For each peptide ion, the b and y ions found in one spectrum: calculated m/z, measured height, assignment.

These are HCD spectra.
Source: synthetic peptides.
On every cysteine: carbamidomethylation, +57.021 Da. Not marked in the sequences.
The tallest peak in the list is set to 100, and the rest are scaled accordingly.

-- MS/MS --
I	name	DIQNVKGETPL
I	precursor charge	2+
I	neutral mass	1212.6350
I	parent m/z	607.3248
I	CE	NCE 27
           peak_mz Relative intensity         Annotation
--------------------------------------------------------
           229.155                100                 y2
           985.495                 34                 b9
           570.288                 15                 b5
           857.473                 14                 y8
           493.269                 11               y9^2
           644.361                 10                 y6
           471.220                  9                 b4
           330.202                  8                 y3
           884.447                  8                 b8
           357.177                  7                 b3
           229.118                  7                 b2
           743.430                  4                 y7
           541.777                  2              b10^2
           755.405                  1                 b7
           132.102                  1                 y1

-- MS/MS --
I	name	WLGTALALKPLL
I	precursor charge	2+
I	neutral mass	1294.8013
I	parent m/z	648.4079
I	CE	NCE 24
           peak_mz Relative intensity         Annotation
--------------------------------------------------------
           996.645                100                y10
           300.171                 85                 b2
           342.239                 67                 y3
           654.455                 47                 y6
           470.334                 40                 y4
           767.539                 37                 y7
           838.576                 27                 y8
           583.418                 26                 y5
           529.277                 19                 b5
           642.361                 19                 b6
           954.577                 18                 b9
           826.482                 16                 b8
           458.240                 15                 b4
           357.192                 15                 b3
           713.398                 14                 b7
           939.624                 11                 y9
           582.861                 10              b11^2
          1109.729                 10                y11
           132.102                  5                 y1
           526.319                  5              b10^2
          1164.714                  3                b11
           245.186                  3                 y2
           555.368                  2              y11^2
          1051.630                  1                b10
           498.826                  1              y10^2
           419.792                  1               y8^2

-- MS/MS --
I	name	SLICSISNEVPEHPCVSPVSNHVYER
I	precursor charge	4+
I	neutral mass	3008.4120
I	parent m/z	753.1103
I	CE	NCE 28
           peak_mz Relative intensity         Annotation
--------------------------------------------------------
           953.947                100              y16^2
           779.362                 84              y20^3
           201.123                 72                 b2
           636.300                 60              y16^3
          1168.540                 39              y20^2
           899.411                 34              y23^3
           314.207                 31                 b3
           772.370                 30              y13^2
          1003.481                 25              y17^2
          1003.496                 25                 y8
           817.395                 24                 y6
           750.352                 24              y19^3
           846.068                 24              y22^3
          1003.969                 22              b18^2
           669.323                 20              y17^3
           817.057                 19              y21^3
           955.443                 17              b17^2
          1004.472                 15                 b9
           561.270                 12                 b5
          1125.024                 11              y19^2
           840.899                 11              y14^2
           474.238                 11                 b4
           904.427                 10                 y7
           175.119                  9                 y1
          1068.002                  8              y18^2
           467.225                  8                 y3
           712.337                  8              y18^3
          1100.548                  8                 y9
           550.778                  8               y9^2
           566.293                  7                 y4
          1225.082                  6              y21^2
          1268.598                  6              y22^2
           594.294                  6              y10^2
          1187.580                  5                y10
          1543.732                  5                y13
           515.249                  4              y13^3
           560.935                  4              y14^3
           905.420                  4              y15^2
           674.354                  4                 b6
           452.717                  4               y7^2
           352.180                  3               y5^2
           937.106                  3              y24^3
           409.201                  2               y6^2

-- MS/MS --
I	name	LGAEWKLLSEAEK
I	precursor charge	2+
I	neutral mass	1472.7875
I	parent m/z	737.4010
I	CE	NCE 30
           peak_mz Relative intensity         Annotation
--------------------------------------------------------
           789.435                100                 y7
           680.859                 85              y12^2
          1103.609                 82                 y9
           917.530                 81                 y8
           563.267                 66                 y5
           147.113                 58                 y1
           676.351                 44                 y6
           347.193                 39                 y3
           371.193                 36                 b4
           798.451                 35                 b7
           557.272                 34                 b5
           242.150                 34                 b3
           652.348                 30              y11^2
           911.535                 28                 b8
           171.113                 27                 b2
           552.308                 25               y9^2
          1327.689                 21                b12
          1127.609                 21                b10
           616.830                 19              y10^2
           276.155                 17                 y2
          1198.647                 13                b11
           476.235                 13                 y4
           998.567                 12                 b9
           685.367                 12                 b6
          1232.652                 11                y10
           599.827                  8              b11^2

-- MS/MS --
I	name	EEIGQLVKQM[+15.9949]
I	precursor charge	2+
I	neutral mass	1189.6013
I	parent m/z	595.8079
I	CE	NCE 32
           peak_mz Relative intensity         Annotation
--------------------------------------------------------
           422.207                100                 y3
           259.092                 95                 b2
           819.439                 64                 y7
           521.275                 55                 y4
           634.359                 53                 y5
           166.053                 32                 y1
           294.112                 28                 y2
           932.523                 18                 y8
           372.177                  8                 b3
           762.418                  8                 y6
           557.257                  5                 b5
           670.341                  5                 b6
          1025.563                  4                 b9
           429.198                  4                 b4
           466.765                  3               y8^2
           769.409                  3                 b7
           381.713                  1               y6^2

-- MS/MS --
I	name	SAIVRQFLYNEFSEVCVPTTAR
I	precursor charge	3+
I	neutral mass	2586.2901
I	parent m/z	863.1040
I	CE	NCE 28
           peak_mz Relative intensity         Annotation
--------------------------------------------------------
           545.304                100                 y5
           804.403                 93                 y7
           661.349                 37              b11^2
           903.472                 37                 y8
          1119.546                 35                y10
           915.541                 33                 b8
          1078.604                 28                 b9
           644.373                 25                 y6
          1321.690                 20                b11
          1032.514                 17                 y9
           802.457                 17                 b7
          1266.615                 14                y11
          1192.647                 10                b10
          1468.758                  8                b12
           596.827                  8              b10^2
           734.883                  6              b12^2
           273.156                  5               y5^2
           272.160                  5                 b3
           655.389                  5                 b6
           778.399                  4              b13^2
           175.119                  4                 y1
          1684.833                  4                b14
           539.806                  4               b9^2
           842.920                  4              b14^2
           527.330                  4                 b5
           452.239                  3               y8^2
           448.251                  3                 y4
          1555.790                  3                b13
           347.204                  3                 y3
           458.274                  3               b8^2
           402.705                  3               y7^2
           246.156                  3                 y2
          1395.657                  2                y12
          1783.901                  2                b15
           892.454                  2              b15^2
           159.076                  2                 b2
          1509.700                  2                y13
          1109.042                  2              y18^2

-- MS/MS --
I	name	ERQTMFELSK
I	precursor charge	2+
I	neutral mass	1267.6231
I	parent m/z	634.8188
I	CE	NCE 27
           peak_mz Relative intensity         Annotation
--------------------------------------------------------
           922.409                100                 b7
           234.145                 82                 y2
          1035.493                 75                 b8
           570.298                 68               y9^2
           147.113                 49                 y1
          1122.525                 45                 b9
           347.229                 42                 y3
           793.366                 23                 b6
           646.298                 20                 b5
           561.766                 14               b9^2
           461.708                 14               b7^2
           476.271                 13                 y4
           623.340                 12                 y5
           286.151                  9                 b2
           983.487                  8                 y8
           518.250                  7               b8^2
           515.257                  5                 b4
           397.187                  2               b6^2
           754.380                  2                 y6

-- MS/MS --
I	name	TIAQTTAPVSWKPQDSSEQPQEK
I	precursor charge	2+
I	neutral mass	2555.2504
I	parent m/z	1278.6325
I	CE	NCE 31
           peak_mz Relative intensity         Annotation
--------------------------------------------------------
           501.267                100                 y4
          1272.570                 71                y11
          1869.898                 25                y16
           932.432                 21                 y8
          1400.665                 17                y12
           935.453                 16              y16^2
           215.139                 15                 b2
          1673.777                  9                y14
          1171.567                  9              y21^2
           629.325                  9                 y5
           414.235                  9                 b4
           687.367                  7                 b7
           515.282                  7                 b5
           286.176                  7                 b3
           276.155                  7                 y2
          1586.745                  6                y13
          1072.019                  6              y19^2
          1940.935                  6                y17
          1047.459                  5                 y9
           845.400                  5                 y7
           758.368                  5                 y6
          1021.495                  4              y18^2
           970.971                  4              y17^2
          1624.833                  4                b15
           616.330                  3                 b6
          1136.048                  3              y20^2
          1175.517                  3                y10
          1284.695                  2                b12
           404.214                  2                 y3
          1927.940                  2                b18
           883.488                  2                 b9
           837.392                  1              y14^2
           147.113                  1                 y1
           970.520                  1                b10

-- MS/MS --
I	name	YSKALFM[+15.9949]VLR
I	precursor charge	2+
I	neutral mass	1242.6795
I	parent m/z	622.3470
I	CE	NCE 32
           peak_mz Relative intensity         Annotation
--------------------------------------------------------
           865.496                100                 y7
           794.459                 72                 y6
           497.299                 66               y8^2
           681.375                 61                 y5
           450.235                 43                 b4
           540.815                 42               y9^2
           175.119                 20                 y1
           993.591                 18                 y8
           251.103                 14                 b2
           379.198                 14                 b3
           534.307                 14                 y4
           563.319                 12                 b5
           387.271                  8                 y3
          1080.623                  8                 y9
           288.203                  7                 y2
           710.387                  3                 b6
           857.423                  1                 b7
           956.491                  1                 b8
          1069.575                  1                 b9
           397.733                  1               y6^2
           429.215                  1               b7^2